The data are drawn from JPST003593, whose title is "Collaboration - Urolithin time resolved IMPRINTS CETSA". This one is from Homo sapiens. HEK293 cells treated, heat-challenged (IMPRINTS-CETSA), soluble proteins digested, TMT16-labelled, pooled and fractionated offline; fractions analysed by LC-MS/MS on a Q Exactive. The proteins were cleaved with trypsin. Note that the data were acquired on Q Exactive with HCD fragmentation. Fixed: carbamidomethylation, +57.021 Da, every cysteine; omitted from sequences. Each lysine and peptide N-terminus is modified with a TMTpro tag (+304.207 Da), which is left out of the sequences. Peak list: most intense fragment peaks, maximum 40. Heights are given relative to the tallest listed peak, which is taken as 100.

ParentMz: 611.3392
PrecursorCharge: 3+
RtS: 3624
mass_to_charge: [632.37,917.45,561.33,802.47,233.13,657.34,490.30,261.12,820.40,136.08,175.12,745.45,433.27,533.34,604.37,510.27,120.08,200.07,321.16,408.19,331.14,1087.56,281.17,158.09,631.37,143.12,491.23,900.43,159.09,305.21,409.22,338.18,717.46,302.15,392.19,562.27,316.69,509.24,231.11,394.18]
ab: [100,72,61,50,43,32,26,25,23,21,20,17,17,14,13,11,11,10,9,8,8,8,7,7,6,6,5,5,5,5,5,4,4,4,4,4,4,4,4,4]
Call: QGAAIGIPYFTAYR - secure
Mods: only the fixed ones
Formula: C80[13C]7H131N19[15N]2O22
Calculated monoisotopic mass: 1830.9953 Da
Precursor error: +0.3 ppm
Intensity explained: 90%
Protein match: Quinone oxidoreductase (CRYZ, Q08257)
Residues: 125-138
Species: Homo sapiens
Stretches of unproven order: none
Fragment assignments: [(120.08, "immonium F"), (136.08, "immonium Y"), (158.09, "y1-NH3"), (175.12, "y1"), (233.13, "int PY-CO"), (261.12, "int PY"), (305.21, "whole tag"), (321.16, "y2-NH3"), (338.18, "y2"), (392.19, "y3-NH3"), (408.19, "int PYF"), (409.22, "y3"), (433.27, "b1"), (490.30, "b2"), (509.24, "int PYFT"), (510.27, "y4"), (533.34, "a3"), (561.33, "b3"), (604.37, "a4"), (632.37, "b4"), (657.34, "y5"), (717.46, "a5"), (745.45, "b5"), (802.47, "b6"), (820.40, "y6"), (900.43, "y7-NH3"), (917.45, "y7"), (1087.56, "y9")]